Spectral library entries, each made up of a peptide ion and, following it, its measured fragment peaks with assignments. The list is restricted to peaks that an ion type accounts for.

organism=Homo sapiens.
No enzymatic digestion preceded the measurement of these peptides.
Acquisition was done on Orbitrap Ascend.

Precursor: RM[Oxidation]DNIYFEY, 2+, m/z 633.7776
120.081 / 570 = immonium F
136.076 / 555 = immonium Y
182.081 / 301 = y1
249.123 / 159 = internal-FE-CO
277.118 / 276 = internal-FE
283.145 / 54 = internal-YF-CO
293.114 / 526 = y2-H2O
311.140 / 49 = internal-YF
405.185 / 50 = b6++
419.172 / 70 = b3
440.181 / 37 = y3-H2O
533.214 / 132 = b4
582.297 / 63 = b5-CH4SO
618.305 / 77 = a5
646.299 / 547 = b5
745.363 / 283 = b6-CH4SO
781.370 / 121 = a6
809.361 / 999 = b6
892.436 / 276 = b7-CH4SO
928.435 / 185 = a7
956.431 / 718 = b7
1021.474 / 263 = b8-CH4SO
1085.468 / 398 = b8
Chance of being right: 99%

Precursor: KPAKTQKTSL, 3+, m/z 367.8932
132.102 / 85 = y1
219.134 / 89 = y2
297.192 / 97 = b3
358.209 / 138 = internal-KTQ
362.216 / 107 = p-NH3+++
403.244 / 147 = y7++
431.246 / 104 = y4-NH3
438.761 / 98 = y8++
448.276 / 100 = y4
459.257 / 141 = internal-TQKT
677.384 / 157 = y6
805.481 / 377 = y7
876.516 / 223 = y8
955.551 / 153 = y9-H2O
973.569 / 999 = y9
Chance of being right: 99%